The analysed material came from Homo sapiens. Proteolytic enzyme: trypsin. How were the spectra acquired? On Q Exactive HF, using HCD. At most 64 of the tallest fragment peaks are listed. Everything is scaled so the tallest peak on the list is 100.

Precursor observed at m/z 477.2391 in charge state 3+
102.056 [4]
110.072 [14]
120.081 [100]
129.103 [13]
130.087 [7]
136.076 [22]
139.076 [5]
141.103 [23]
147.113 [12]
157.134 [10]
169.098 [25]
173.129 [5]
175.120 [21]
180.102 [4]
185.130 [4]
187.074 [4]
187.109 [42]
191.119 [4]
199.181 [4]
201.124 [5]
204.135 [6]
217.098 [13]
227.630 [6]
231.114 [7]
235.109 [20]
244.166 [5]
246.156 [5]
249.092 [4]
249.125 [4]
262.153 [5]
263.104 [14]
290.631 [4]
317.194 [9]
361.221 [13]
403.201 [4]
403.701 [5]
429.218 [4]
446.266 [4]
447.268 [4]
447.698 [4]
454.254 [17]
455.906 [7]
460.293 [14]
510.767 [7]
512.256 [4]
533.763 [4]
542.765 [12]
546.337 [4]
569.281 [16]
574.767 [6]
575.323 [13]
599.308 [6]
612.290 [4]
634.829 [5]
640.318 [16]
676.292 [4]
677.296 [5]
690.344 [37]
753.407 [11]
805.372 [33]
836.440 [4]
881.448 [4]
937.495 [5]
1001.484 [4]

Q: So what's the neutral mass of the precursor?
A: With 1.00728 as the proton mass, (m/z − 1.00728) × 3 = 1428.695 Da.

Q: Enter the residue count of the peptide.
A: Length: 13 residues.

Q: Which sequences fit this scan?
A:
#1 PAIM(+15.99)TM(+15.99)LADHAAR (almost certain)

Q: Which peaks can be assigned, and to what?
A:
H immonium 110.072
a2 141.103
b2 169.098
y1 175.120
y4²⁺ 227.630
y2 246.156
y3 317.194
b4 429.218
y4 454.254
precursor-CH4SO³⁺ 455.906
b5-H2O 512.256
y10-CH4SO²⁺ 542.765
y5 569.281
y10²⁺ 574.767
y6 640.318
b6 677.296
y7 753.407
y8-CH4SO 836.440
y9-CH4SO 937.495
y9 1001.484
Probable second peptide in the scan: FDDDVVSR [z=2] - y2 262.153, b2 263.104, y3 361.221, y4 460.293, y6 690.344, y7 805.372